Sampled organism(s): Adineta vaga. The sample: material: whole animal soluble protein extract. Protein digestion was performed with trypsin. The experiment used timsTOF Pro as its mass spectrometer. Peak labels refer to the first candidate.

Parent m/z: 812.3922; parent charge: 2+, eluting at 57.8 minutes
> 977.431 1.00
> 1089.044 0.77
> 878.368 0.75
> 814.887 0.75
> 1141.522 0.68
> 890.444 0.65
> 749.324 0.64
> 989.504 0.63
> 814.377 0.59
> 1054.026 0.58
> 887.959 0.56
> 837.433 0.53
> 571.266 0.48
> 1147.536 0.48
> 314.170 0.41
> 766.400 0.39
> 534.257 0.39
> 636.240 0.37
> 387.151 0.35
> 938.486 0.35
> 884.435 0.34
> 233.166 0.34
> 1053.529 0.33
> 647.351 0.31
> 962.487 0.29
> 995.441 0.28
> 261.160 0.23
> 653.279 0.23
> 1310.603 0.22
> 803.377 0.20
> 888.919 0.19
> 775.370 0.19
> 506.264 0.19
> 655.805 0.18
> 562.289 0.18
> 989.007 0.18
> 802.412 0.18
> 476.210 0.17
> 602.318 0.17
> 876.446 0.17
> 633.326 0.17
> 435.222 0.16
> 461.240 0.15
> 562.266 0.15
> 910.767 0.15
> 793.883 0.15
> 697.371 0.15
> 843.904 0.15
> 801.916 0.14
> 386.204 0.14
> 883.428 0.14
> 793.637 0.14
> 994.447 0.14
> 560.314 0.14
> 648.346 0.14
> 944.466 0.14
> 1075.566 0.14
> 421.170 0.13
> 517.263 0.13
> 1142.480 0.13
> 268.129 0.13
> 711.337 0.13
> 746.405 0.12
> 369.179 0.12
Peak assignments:
ion	m/z
b3	314.170
internal AEYG	421.170
y4	476.210
a5	506.264
b5	534.257
y5	636.240
y11²⁺	655.805
b7	746.405
y6	749.324
p-H2O²⁺	803.377
y7	878.368
y8	977.431
y10	1147.536
y11	1310.603
Best candidate: IAEYGIVELC(+57.02)GEDR
Probability: 99%
Alternative assignments: none
Mods: carbamidomethylation on C10
Precursor error: +5.4 ppm
Backbone bonds with an ion: 8 of 13
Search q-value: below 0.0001
Order not fixed by the main ion series: I1-E3, G11-R14